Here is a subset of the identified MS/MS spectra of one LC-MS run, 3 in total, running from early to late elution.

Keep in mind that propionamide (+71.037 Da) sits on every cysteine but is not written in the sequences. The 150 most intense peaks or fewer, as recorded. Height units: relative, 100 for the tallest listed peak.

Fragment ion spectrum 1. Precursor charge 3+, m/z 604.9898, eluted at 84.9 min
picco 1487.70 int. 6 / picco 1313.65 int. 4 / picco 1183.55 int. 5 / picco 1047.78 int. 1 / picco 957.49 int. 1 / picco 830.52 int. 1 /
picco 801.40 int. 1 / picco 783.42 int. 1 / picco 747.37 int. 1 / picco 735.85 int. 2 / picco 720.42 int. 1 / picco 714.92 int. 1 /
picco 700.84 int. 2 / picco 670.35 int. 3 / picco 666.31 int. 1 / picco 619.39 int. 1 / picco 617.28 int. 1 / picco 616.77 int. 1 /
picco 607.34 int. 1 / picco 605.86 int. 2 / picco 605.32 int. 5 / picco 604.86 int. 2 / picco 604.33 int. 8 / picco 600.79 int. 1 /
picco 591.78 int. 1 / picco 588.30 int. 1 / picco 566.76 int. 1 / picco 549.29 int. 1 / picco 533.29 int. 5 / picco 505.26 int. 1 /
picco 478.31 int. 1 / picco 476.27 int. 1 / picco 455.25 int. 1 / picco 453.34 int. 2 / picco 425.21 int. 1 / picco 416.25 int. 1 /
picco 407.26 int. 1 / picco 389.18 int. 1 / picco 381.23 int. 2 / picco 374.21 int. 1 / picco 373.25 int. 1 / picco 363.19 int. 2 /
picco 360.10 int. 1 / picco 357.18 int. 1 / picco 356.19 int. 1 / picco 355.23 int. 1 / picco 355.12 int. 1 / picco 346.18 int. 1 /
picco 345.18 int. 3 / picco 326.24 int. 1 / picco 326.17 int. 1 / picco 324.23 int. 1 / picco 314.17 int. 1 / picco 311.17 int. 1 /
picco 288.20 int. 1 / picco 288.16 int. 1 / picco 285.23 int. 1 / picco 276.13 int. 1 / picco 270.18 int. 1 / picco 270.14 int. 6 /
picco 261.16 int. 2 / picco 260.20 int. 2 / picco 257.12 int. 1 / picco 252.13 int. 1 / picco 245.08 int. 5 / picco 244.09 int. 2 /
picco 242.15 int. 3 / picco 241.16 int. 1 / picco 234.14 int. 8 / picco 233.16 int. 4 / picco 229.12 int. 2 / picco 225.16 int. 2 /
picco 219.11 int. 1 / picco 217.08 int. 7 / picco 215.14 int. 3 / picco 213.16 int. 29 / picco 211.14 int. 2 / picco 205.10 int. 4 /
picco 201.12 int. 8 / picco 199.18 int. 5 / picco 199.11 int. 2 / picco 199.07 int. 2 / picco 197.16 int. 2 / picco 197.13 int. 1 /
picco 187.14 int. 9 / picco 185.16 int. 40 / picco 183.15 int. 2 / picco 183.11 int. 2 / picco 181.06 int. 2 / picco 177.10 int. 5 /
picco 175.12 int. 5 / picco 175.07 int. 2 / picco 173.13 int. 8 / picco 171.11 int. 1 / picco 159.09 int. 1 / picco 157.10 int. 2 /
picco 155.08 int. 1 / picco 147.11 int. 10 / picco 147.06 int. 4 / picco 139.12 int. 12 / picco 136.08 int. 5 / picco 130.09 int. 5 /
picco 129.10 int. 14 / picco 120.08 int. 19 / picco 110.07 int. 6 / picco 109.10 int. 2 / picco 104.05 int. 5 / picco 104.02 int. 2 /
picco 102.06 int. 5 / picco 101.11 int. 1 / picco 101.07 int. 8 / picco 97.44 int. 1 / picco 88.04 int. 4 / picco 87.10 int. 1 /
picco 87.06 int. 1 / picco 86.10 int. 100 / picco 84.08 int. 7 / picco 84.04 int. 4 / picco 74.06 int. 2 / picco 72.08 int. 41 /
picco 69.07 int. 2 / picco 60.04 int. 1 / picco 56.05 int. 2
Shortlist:
#1 VLISSLQDCLHGIESK [0.99]
Peak annotations:
| m/z | ion |
|---|---|
| 60.04 | imm(S) |
| 72.08 | imm(V) |
| 74.06 | y1(2+) |
| 84.04 | imm(E-H2O) |
| 84.08 | imm(K-NH3) |
| 86.10 | imm(L/I) |
| 87.10 | imm(L/I) iso1 |
| 88.04 | imm(D) |
| 101.07 | imm(Q) |
| 101.11 | imm(K) |
| 102.06 | imm(E) |
| 110.07 | imm(H) |
| 129.10 | y1-H2O |
| 130.09 | y1-NH3 |
| 147.11 | y1 |
| 171.11 | int(GI) |
| 173.13 | int(IS-CO) |
| 175.07 | int(SS) |
| 183.11 | int(IS-H2O) |
| 185.16 | a2 |
| 199.07 | int(ES-H2O) |
| 201.12 | int(IS) |
| 213.16 | b2 |
| 217.08 | int(ES) |
| 234.14 | y2 |
| 242.15 | int(LQ) |
| 244.09 | int(QD) |
| 270.14 | int(ISS-H2O) |
| 288.16 | int(ISS) |
| 326.24 | b3 |
| 345.18 | y3-H2O |
| 346.18 | y3-H2O iso1 |
| 357.18 | int(LQD) |
| 363.19 | y3 |
| 476.27 | y4 |
| 533.29 | y5 |
| 591.78 | y10-H2O(2+) |
| 600.79 | y10(2+) |
| 670.35 | y6 |
| 700.84 | y12(2+) |
| 735.85 | y13-NH3(2+) |
| 957.49 | y8 |
| 1183.55 | y10-NH3 |
| 1313.65 | y11 |
| 1487.70 | y13 |

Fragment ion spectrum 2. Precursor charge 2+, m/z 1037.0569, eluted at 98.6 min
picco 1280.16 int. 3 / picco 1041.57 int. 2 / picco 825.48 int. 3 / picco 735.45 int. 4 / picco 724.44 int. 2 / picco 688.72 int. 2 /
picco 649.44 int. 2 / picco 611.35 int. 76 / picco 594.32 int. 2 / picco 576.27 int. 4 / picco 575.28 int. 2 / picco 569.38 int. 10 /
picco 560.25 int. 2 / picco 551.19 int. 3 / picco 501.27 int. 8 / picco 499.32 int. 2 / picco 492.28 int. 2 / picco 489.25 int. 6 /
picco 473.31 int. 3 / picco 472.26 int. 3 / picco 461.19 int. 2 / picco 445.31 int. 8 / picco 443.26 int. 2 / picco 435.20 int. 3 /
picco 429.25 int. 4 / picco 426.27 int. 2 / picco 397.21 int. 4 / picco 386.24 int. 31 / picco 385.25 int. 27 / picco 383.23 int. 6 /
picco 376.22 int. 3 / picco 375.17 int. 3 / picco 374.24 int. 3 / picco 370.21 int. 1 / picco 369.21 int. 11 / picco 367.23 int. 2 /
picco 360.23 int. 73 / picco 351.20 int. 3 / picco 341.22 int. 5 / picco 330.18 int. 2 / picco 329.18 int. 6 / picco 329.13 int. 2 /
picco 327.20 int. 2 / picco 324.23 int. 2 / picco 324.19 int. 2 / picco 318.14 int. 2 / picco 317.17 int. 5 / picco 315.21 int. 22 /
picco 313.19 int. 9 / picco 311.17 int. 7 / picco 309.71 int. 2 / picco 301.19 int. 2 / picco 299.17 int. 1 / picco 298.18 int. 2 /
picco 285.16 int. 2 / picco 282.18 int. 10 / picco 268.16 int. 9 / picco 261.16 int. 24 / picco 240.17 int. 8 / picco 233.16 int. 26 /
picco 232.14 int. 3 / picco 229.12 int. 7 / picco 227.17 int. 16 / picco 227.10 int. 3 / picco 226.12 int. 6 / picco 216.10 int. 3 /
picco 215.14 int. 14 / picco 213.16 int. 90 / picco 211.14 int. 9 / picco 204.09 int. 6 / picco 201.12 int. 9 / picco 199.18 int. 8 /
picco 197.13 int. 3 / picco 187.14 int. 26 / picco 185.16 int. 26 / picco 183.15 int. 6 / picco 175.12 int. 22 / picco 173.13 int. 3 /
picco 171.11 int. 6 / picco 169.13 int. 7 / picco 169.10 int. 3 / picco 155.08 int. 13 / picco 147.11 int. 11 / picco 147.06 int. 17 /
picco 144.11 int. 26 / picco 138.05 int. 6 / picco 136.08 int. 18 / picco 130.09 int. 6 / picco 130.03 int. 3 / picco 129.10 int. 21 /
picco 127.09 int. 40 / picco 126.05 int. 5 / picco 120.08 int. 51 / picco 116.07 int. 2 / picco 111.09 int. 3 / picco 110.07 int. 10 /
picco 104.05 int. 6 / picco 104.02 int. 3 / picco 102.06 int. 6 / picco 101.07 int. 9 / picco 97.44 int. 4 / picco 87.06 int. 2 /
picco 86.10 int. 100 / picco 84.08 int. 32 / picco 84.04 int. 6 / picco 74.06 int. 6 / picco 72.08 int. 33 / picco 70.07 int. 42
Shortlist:
#1 VLFICTANVTDTIPEPLR [0.90]
Peak annotations:
| m/z | ion |
|---|---|
| 70.07 | imm(P) |
| 72.08 | imm(V) |
| 74.06 | imm(T) |
| 84.04 | imm(E-H2O) |
| 86.10 | imm(L/I) |
| 87.06 | imm(N) |
| 102.06 | imm(E) |
| 120.08 | imm(F) |
| 173.13 | int(VT-CO) |
| 175.12 | y1 |
| 183.15 | int(IP-CO) |
| 185.16 | a2 |
| 187.14 | int(TI-CO) |
| 197.13 | int(TI-H2O) |
| 201.12 | int(VT) |
| 211.14 | int(IP) |
| 213.16 | b2 |
| 215.14 | int(TI) |
| 227.10 | int(PE) |
| 233.16 | int(LF-CO) |
| 261.16 | int(LF) |
| 360.23 | b3 |
| 374.24 | int(LFI) |
| 385.25 | y3 |
| 435.20 | int(FIC) |
| 445.31 | a4 |
| 473.31 | b4 |
| 594.32 | y5-NH3 |
| 611.35 | y5 |
| 724.44 | y6 |
| 825.48 | y7 |

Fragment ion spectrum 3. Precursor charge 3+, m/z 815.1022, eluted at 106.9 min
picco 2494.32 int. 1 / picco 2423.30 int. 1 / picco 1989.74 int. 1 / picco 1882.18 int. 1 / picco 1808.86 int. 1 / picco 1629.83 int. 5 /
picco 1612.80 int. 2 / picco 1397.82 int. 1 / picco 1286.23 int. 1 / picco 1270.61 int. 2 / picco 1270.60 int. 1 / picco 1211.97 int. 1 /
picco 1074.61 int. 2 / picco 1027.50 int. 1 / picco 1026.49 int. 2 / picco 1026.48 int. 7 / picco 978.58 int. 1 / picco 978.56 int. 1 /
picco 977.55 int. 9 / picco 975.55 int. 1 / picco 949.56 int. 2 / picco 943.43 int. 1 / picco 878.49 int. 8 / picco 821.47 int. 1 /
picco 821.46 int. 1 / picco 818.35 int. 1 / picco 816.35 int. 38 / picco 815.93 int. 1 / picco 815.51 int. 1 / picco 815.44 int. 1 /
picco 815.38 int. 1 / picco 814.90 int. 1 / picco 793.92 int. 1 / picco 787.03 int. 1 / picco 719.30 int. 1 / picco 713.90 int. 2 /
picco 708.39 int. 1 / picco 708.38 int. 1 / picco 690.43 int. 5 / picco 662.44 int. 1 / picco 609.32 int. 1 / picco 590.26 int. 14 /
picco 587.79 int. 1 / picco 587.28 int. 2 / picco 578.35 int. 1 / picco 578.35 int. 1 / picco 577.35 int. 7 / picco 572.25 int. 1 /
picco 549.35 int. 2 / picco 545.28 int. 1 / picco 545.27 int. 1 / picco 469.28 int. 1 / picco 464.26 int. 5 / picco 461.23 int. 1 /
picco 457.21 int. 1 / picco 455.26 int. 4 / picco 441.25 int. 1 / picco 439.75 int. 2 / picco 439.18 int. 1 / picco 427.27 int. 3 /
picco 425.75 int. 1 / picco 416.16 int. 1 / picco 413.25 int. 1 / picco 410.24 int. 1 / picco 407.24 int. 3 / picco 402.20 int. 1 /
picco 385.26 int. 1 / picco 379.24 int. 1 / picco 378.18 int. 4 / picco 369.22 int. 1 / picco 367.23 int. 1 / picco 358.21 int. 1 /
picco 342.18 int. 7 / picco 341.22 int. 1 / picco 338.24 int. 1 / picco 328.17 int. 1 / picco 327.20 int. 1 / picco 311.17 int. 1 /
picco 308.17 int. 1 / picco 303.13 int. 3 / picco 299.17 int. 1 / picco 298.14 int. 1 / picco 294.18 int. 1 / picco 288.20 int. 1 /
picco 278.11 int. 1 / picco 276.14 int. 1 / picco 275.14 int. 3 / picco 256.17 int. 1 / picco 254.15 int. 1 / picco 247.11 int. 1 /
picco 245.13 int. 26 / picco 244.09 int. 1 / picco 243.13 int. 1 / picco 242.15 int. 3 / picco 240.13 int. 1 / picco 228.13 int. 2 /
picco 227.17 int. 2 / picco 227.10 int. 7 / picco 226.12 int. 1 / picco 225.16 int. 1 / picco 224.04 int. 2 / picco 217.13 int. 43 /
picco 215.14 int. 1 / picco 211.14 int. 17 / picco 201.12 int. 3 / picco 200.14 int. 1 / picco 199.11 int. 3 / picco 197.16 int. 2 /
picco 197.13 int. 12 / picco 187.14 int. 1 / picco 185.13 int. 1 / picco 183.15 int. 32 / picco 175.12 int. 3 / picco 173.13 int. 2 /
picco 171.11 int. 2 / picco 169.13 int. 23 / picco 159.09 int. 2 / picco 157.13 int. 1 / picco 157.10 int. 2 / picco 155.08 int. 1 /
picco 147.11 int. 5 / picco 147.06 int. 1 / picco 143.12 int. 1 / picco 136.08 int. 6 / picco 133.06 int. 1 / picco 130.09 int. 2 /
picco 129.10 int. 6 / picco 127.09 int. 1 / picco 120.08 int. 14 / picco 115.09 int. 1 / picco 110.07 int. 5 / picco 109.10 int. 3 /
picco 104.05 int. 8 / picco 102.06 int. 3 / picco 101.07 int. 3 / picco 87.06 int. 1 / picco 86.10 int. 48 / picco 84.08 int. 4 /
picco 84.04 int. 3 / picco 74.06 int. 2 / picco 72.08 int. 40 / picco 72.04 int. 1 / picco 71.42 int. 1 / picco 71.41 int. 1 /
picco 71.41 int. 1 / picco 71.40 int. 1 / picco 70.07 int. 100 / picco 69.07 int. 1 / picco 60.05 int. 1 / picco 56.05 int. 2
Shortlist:
#1 AVVHGILMGVPVPFPIPEPDGCK [0.99]
Peak annotations:
| m/z | ion |
|---|---|
| 70.07 | imm(P) |
| 72.08 | imm(V) |
| 74.06 | y1(2+) |
| 84.04 | imm(E-H2O) |
| 84.08 | imm(K-NH3) |
| 86.10 | imm(L/I) |
| 102.06 | imm(E) |
| 104.05 | imm(M) |
| 110.07 | imm(H) |
| 120.08 | imm(F) |
| 129.10 | y1-H2O |
| 130.09 | y1-NH3 |
| 143.12 | a2 |
| 147.11 | y1 |
| 157.10 | int(GV) |
| 169.13 | int(VP-CO) |
| 171.11 | b2 |
| 183.15 | int(PI-CO) |
| 197.13 | int(VP) |
| 199.11 | int(PE-CO) |
| 211.14 | int(PI) |
| 217.13 | int(PF-CO) |
| 227.10 | int(PE) |
| 227.17 | int(IL) |
| 245.13 | int(PF) |
| 247.11 | y4(2+) |
| 254.15 | int(GVP) |
| 294.18 | int(PVP) |
| 308.17 | int(HGI) |
| 342.18 | int(PFP) |
| 358.21 | int(FPI) |
| 378.18 | y3 |
| 379.24 | a4 |
| 407.24 | b4 |
| 439.18 | int(PEPD) |
| 439.75 | b9(2+) |
| 441.25 | int(PVPF) |
| 455.26 | int(PFPI) |
| 464.26 | b5 |
| 549.35 | a6 |
| 572.25 | y5-H2O |
| 577.35 | b6 |
| 578.35 | b6 iso1 |
| 578.35 | b6 iso1 |
| 587.28 | y10(2+) |
| 587.79 | y10(2+) iso1 |
| 590.26 | y5 |
| 662.44 | a7 |
| 690.43 | b7 |
| 719.30 | y6 |
| 821.47 | b8 |
| 878.49 | b9 |
| 949.56 | a10 |
| 977.55 | b10 |
| 978.56 | b10 iso1 |
| 1026.49 | y9 |
| 1027.50 | y9 iso1 |
| 1074.61 | b11 |
| 1270.61 | y11 |

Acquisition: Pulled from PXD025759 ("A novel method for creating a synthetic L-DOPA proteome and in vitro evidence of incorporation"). The sample was obtained from Homo sapiens. Sample conditions: strain: SH-SY5Y; material: cell lysate tryptic digest (pooled, untreated cells); treatment: none (unconverted control digest); dose: none. Protein cleavage by trypsin. Mass spectrometer used: Q Exactive.